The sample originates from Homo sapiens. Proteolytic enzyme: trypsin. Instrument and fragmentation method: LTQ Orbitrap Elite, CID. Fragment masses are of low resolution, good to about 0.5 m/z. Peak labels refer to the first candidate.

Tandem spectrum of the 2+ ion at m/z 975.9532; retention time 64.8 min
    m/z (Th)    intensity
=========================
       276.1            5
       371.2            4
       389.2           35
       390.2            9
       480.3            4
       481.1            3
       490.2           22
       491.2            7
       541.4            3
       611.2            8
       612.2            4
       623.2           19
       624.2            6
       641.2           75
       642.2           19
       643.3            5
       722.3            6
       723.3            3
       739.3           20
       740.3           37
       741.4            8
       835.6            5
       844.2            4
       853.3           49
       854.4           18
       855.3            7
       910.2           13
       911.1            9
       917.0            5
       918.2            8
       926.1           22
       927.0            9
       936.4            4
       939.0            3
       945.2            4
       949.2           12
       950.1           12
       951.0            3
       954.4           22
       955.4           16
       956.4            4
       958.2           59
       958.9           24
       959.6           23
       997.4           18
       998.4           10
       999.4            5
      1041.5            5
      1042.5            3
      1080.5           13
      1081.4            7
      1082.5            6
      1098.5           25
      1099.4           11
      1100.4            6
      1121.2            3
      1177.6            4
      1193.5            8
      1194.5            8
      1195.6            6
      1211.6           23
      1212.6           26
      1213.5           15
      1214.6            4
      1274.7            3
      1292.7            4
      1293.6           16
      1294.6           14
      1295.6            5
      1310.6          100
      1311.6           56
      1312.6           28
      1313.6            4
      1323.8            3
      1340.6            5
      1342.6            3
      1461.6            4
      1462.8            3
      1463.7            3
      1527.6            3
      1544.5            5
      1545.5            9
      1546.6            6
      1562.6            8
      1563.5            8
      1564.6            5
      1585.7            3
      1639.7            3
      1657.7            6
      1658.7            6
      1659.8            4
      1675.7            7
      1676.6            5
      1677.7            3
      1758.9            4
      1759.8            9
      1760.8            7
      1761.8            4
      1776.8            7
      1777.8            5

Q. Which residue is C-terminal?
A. Arginine (R).

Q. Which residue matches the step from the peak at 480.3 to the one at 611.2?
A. Difference 130.9, in line with methionine (M) (residue mass 131.0).

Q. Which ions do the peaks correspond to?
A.
276.1: y2
389.2: y3
490.2: y4
641.2: y5
740.3: y6
954.4: y8
1041.5: y9
1212.6: y11
1340.6: y12
1585.7: y14
480.3: b4
611.2: b5
739.3: b6
910.2: b8
997.4: b9
1211.6: b11
1310.6: b12
1461.6: b13
1562.6: b14
1675.7: b15
1776.8: b16
371.2: y3-18
623.2: y5-18
936.4: y8-18
1193.5: b11-18
1292.7: b12-18
1293.6: b12-17
1544.5: b14-18
1545.5: b14-17
1657.7: b15-18
1759.8: b16-17
853.3: b7 or y7
1080.5: y10-18 or b10-18
1098.5: y10 or b10
390.2: y3 isotope
491.2: y4 isotope
612.2: b5 isotope
642.2: y5 isotope
741.4: y6 isotope
911.1: b8 isotope
955.4: y8 isotope
998.4: b9 isotope
1042.5: y9 isotope
1213.5: y11 isotope
1294.6: b12-17 isotope
1311.6: b12 isotope
1462.8: b13 isotope
1546.6: b14-17 isotope
1563.5: b14 isotope
1676.6: b15 isotope
1760.8: b16-17 isotope
1777.8: b16 isotope

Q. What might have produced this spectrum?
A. DLHNMQNGSTLVC[+47.9847]TLTR, probability 90%

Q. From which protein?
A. Methylcytosine dioxygenase TET2 (TET2, Q6N021), residues 1384 to 1400.

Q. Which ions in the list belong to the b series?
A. b4, b5, b6, b8, b9, b11, b12, b13, b14, b15 and b16.